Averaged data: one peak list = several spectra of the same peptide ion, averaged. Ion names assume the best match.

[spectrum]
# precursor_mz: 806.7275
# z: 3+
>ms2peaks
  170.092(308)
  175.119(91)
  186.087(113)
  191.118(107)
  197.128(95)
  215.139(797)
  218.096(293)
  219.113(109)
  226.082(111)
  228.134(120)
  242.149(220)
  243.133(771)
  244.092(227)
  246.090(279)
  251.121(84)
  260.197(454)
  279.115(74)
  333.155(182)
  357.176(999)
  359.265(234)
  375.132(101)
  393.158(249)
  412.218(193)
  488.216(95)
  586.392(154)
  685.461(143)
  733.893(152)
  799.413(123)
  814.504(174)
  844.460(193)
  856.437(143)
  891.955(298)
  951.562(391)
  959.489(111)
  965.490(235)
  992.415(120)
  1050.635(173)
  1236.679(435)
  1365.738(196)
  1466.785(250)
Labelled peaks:
* 186.087 = AN internal
* 191.118 = FA-CO internal
* 215.139 = a2
* 218.096 = NM-CO internal
* 219.113 = FA internal
* 228.134 = NI internal
* 243.133 = b2
* 246.090 = NM internal
* 251.121 = MF-CO internal
* 260.197 = y2
* 279.115 = MF internal
* 333.155 = FAN internal
* 359.265 = y3
* 586.392 = y5
* 685.461 = y6
* 733.893 = y13++
* 799.413 = y14++
* 814.504 = y7
* 856.437 = y15++
* 891.955 = y16++
* 951.562 = y8
* 965.490 = y17++
* 1050.635 = y9
* 1365.738 = y12
* 1466.785 = y13
Top hit: LEN(+0.98)MFANMTEGEVHEVNIVLK, 85%; else LENMFAN(+0.98)MTEGEVHEVNIVLK, 15%
Modifications: deamidation on N3
Chemical formula: C105H168N26O35S2
Explained intensity: 63%
Backbone bonds with an ion: 14 of 20
Protein: Translation initiation factor IF-2 (infB, P0A705)
Position in protein: 674-694
Organism: Escherichia coli

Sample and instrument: Sampled organism(s): Escherichia coli. Fragmentation method: HCD.